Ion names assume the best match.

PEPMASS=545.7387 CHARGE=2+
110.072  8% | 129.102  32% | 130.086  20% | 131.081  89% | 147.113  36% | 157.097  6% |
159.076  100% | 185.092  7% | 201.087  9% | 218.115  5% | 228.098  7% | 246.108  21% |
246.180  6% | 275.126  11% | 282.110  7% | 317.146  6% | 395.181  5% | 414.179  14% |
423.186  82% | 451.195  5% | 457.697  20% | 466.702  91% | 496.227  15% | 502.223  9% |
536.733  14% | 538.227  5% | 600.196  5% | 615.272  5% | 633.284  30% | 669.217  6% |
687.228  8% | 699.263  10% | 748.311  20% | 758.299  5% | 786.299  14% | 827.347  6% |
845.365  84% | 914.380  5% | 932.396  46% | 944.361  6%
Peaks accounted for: y1 +K at 147.113, y2 +V at 246.180, y3 +C[Methylthio] at 395.181, y4 +T at 496.227, y5 +H at 633.284, y5²⁺ at 317.146, y6 +D at 748.311, y7 +P at 845.365, y7²⁺ at 423.186, y8 +S at 932.396, y8²⁺ at 466.702, y9²⁺ +A at 502.223, b2 +SA at 159.076, b3 +S at 246.108, b9 at 944.361, y1-H2O at 129.102, y1-NH3 at 130.086, y5-H2O at 615.272, y7-H2O at 827.347, y7-H2O²⁺ at 414.179, y8-H2O at 914.380, y8-H2O²⁺ at 457.697, b3-H2O at 228.098, a2 at 131.081, a3 at 218.115, parent-H2O²⁺ at 536.733, int SP-CO at 157.097, int SP at 185.092, int PDHT at 451.195, int PDHTC[Methylthio]V at 699.263, immonium H at 110.072
Top hit: SASPDHTC[Methylthio]VK
How sure: 99%
Mass error: +4.2 ppm
Matched intensity: 92%
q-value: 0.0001
Precursor neutral mass: 1089.463 Da
Order taken from the database: none

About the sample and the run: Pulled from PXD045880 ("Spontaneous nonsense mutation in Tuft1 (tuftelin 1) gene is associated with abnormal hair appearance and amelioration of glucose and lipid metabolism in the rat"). Sampled organism(s): Rattus norvegicus. The study asks how a spontaneous nonsense mutation in the Tuft1 gene, found in the BXH6 recombinant inbred rat strain, affects glucose and lipid metabolism. Liver proteomes of four wild-type and four Tuft1 mutant BXH6 rats were compared by label-free DDA proteomics. Conditions of this sample: strain: BXH6 recombinant inbred; material: liver; genotype: Tuft1 nonsense mutant. The proteins were cleaved with trypsin. The spectra come from Orbitrap Exploris 480, and fragmentation was by HCD.